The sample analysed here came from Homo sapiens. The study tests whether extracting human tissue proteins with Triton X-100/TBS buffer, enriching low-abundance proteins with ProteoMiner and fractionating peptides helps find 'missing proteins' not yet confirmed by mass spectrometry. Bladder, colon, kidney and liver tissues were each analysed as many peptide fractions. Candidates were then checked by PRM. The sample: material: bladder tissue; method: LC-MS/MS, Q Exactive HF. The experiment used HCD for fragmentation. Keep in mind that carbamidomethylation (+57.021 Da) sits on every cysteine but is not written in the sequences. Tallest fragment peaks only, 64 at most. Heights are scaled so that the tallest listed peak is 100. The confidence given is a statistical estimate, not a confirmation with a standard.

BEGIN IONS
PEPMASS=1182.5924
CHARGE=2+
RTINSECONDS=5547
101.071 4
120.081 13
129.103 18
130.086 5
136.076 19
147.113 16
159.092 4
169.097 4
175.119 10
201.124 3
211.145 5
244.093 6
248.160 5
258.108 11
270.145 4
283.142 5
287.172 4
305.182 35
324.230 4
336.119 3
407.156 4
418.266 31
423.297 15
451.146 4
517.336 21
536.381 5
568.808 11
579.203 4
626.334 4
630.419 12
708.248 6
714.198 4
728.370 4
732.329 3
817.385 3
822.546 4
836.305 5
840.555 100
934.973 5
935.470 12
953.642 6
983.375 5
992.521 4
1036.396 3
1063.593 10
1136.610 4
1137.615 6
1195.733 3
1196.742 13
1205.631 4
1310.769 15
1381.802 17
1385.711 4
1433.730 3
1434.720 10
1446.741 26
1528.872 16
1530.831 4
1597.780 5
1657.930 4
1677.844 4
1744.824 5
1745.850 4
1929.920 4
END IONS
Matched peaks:
imm Q: 101.071
imm F: 120.081
y1-H2O: 129.103
y1-NH3: 130.086
imm Y: 136.076
y1: 147.113
internal IP: 211.145
internal DQ: 244.093
y2: 248.160
internal QE: 258.108
y3-H2O: 287.172
y3: 305.182
internal IPL: 324.230
b3: 336.119
internal YDQ: 407.156
y4: 418.266
internal PLLV: 423.297
b4: 451.146
y5: 517.336
internal PLLVI: 536.381
b5: 579.203
y6: 630.419
b6: 708.248
y8-H2O: 822.546
b7: 836.305
y8: 840.555
y9: 953.642
b8: 983.375
b9-H2O: 1036.396
y11: 1195.733
y12: 1310.769
y13: 1381.802
y14: 1528.872
Rank 1: GDYDQEQFADNQIPLLVIGTK
Assignment confidence: 99%
Monoisotopic mass: 2363.1645 Da
Precursor error: +2.4 ppm
Share of listed intensity explained: 69%
Protein: Rab-like protein 3 (RABL3, Q5HYI8)
Protein positions: 128-148
Observed mass: 2363.170 Da